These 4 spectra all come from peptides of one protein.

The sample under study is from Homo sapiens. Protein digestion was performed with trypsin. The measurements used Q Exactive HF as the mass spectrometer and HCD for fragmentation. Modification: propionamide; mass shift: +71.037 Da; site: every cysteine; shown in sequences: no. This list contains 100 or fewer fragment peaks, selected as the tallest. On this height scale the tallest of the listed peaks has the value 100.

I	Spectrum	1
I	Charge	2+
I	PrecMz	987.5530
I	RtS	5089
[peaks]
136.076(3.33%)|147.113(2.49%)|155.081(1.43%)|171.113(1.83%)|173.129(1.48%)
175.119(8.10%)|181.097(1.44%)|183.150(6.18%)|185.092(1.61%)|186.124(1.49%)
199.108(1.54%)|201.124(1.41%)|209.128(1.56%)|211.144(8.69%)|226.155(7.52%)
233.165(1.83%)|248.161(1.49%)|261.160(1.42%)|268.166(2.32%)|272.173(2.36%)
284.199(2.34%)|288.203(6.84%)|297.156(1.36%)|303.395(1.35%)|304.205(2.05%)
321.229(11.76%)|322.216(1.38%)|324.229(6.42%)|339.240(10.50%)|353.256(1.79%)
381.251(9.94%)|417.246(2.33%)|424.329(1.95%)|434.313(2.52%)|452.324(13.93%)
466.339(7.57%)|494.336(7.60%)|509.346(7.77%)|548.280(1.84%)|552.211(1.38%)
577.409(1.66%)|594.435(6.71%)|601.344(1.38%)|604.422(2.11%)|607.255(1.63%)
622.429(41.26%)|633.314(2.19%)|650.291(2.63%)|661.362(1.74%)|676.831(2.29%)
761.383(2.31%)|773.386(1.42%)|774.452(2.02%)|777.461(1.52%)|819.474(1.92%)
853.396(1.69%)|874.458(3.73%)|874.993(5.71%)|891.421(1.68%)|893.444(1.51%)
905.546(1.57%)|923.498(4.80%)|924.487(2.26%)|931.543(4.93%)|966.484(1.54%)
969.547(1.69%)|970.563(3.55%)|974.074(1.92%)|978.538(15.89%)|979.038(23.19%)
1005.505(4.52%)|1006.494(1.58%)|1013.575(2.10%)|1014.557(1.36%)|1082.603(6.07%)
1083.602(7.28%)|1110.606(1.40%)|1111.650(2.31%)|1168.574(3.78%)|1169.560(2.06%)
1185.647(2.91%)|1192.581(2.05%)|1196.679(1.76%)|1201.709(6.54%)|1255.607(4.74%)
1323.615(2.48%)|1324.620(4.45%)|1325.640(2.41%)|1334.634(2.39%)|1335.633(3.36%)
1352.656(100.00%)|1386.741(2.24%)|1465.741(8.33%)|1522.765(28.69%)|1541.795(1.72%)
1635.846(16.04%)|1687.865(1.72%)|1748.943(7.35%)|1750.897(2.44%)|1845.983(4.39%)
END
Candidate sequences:
1. KPLLGLPSYMLQSEELR: 90%
What each peak is:
136.076 → Y immonium
171.113 → int LG
175.119 → y_1
183.150 → int PL-CO
185.092 → int PS
209.128 → b_2-NH3
211.144 → int PL
226.155 → b_2
268.166 → int GLP
284.199 → int LLG
288.203 → y_2
321.229 → b_3-H2O
322.216 → b_3-NH3
324.229 → int PLL
339.240 → b_3
381.251 → int PLLG
417.246 → y_3
424.329 → a_4
434.313 → b_4-H2O
452.324 → b_4
494.336 → int PLLGL
509.346 → b_5
594.435 → a_6
604.422 → b_6-H2O
622.429 → b_6
676.831 → y_11²⁺
761.383 → y_6
874.458 → y_7
923.498 → y_16²⁺
978.538 → parent-H2O²⁺
979.038 → parent-NH3²⁺
1005.505 → y_8
1082.603 → b_10-H2O
1083.602 → b_10-NH3
1168.574 → y_9
1196.679 → b_11-NH3
1255.607 → y_10
1334.634 → y_11-H2O
1335.633 → y_11-NH3
1352.656 → y_11
1465.741 → y_12
1522.765 → y_13
1635.846 → y_14
1748.943 → y_15
1845.983 → y_16

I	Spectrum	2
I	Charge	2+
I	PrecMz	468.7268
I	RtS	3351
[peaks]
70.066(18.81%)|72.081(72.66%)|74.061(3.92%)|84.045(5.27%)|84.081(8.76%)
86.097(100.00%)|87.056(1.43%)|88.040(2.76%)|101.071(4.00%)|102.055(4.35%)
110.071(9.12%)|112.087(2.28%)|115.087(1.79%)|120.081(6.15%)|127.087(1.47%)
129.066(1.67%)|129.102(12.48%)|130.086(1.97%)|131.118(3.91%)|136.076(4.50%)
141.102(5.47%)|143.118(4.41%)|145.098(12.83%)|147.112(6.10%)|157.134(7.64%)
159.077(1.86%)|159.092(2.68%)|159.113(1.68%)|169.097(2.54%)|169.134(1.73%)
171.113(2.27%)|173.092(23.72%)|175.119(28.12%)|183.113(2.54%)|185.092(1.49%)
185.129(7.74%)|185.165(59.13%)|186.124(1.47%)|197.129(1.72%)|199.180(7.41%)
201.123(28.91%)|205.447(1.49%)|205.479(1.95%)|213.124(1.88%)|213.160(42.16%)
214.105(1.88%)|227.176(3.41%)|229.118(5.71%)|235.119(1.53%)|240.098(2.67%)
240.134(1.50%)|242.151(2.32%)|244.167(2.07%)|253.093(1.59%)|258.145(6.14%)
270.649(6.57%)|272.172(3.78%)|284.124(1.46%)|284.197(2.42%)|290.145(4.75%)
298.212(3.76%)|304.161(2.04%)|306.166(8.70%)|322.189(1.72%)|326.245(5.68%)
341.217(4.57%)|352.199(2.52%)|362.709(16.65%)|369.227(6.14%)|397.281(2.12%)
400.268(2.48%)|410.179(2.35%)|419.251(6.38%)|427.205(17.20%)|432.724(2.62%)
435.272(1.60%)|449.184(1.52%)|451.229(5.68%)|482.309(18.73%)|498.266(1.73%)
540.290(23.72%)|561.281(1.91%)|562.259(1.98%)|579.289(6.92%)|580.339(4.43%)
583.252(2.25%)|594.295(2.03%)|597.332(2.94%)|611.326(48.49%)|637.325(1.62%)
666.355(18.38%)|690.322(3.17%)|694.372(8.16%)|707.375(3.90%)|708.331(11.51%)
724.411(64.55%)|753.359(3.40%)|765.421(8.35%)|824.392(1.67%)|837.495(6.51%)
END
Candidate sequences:
1. DLEQFER: 95%
What each peak is:
84.045 → E-H2O immonium
86.097 → L/I immonium
88.040 → a_1
101.071 → Q immonium
102.055 → E immonium
112.087 → R-NH3 immonium
120.081 → F immonium
175.119 → y_1
201.123 → a_2
229.118 → b_2
290.145 → y_4²⁺
304.161 → y_2
451.229 → y_3
561.281 → y_4-H2O
562.259 → y_4-NH3
579.289 → y_4
690.322 → y_5-H2O
708.331 → y_5

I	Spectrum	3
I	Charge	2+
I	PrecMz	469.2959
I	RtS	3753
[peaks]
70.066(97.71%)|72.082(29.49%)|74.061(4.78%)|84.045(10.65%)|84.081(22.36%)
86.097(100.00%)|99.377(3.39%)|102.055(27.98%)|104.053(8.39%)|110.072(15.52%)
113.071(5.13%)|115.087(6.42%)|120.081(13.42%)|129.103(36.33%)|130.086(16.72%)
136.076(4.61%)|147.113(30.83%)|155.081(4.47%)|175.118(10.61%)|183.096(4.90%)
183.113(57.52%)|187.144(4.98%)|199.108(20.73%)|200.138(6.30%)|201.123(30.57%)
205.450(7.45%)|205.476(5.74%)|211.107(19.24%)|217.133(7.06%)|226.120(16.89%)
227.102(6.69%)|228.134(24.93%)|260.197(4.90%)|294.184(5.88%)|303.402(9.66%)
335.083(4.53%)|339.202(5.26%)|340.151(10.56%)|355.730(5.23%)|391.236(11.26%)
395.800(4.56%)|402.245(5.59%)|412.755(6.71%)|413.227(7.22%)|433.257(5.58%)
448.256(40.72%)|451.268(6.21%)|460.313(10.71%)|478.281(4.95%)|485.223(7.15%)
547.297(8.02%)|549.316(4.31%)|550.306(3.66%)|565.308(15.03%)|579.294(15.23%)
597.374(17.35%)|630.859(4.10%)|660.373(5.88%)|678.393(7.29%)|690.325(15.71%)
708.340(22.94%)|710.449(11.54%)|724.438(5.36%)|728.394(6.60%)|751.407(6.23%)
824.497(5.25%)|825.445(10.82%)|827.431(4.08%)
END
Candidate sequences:
1. LNIHSIIK: 99%
What each peak is:
84.081 → K-NH3 immonium
86.097 → L/I immonium
110.072 → H immonium
129.103 → y_1-H2O
130.086 → y_1-NH3
147.113 → y_1
200.138 → a_2
211.107 → b_2-NH3
228.134 → b_2
260.197 → y_2
355.730 → y_6²⁺
412.755 → y_7²⁺
451.268 → int IHSI
460.313 → y_4
478.281 → b_4
547.297 → b_5-H2O
565.308 → b_5
597.374 → y_5
660.373 → b_6-H2O
678.393 → b_6
710.449 → y_6
824.497 → y_7

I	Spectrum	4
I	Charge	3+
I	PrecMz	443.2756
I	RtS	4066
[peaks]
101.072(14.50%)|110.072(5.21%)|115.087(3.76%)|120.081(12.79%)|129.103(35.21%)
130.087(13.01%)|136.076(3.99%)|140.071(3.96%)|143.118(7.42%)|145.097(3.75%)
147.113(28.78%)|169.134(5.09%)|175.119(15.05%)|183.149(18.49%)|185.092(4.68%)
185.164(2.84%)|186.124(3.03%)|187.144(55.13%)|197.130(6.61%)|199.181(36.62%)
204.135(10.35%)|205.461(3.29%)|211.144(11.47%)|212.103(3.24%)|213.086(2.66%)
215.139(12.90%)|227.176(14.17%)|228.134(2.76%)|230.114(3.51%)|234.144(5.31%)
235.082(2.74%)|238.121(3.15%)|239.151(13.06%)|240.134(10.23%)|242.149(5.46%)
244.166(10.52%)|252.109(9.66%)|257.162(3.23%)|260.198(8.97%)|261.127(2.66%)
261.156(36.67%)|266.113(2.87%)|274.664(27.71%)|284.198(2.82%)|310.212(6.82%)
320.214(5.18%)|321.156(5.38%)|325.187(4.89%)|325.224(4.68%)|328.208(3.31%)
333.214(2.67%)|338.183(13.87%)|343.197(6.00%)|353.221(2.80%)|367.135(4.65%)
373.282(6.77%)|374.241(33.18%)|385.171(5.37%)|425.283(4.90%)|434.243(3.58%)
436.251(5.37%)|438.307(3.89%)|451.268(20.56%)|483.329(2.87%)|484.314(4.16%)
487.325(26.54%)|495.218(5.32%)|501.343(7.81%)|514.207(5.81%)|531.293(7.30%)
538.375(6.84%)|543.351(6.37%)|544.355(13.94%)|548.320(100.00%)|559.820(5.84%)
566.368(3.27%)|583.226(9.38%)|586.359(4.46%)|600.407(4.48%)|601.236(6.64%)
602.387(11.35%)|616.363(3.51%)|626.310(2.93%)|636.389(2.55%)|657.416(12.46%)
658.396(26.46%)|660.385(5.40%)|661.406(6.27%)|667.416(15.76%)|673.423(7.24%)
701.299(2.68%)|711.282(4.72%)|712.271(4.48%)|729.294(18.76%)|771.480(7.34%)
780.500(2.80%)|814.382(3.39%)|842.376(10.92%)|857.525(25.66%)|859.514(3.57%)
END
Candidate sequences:
1. TLQKPVLPLYR: 99%
What each peak is:
101.072 → Q immonium
136.076 → Y immonium
175.119 → y_1
187.144 → a_2
197.130 → b_2-H2O
215.139 → b_2
274.664 → y_4²⁺
310.212 → int PVL
321.156 → y_2-NH3
325.187 → b_3-H2O
325.224 → int KPV
338.183 → y_2
343.197 → b_3
434.243 → y_3-NH3
438.307 → int KPVL
451.268 → y_3
531.293 → y_4-NH3
548.320 → y_4
661.406 → y_5
667.416 → b_6
780.500 → b_7
857.525 → y_7

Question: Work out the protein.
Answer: Dynamin-binding protein (DNMBP, Q6XZF7).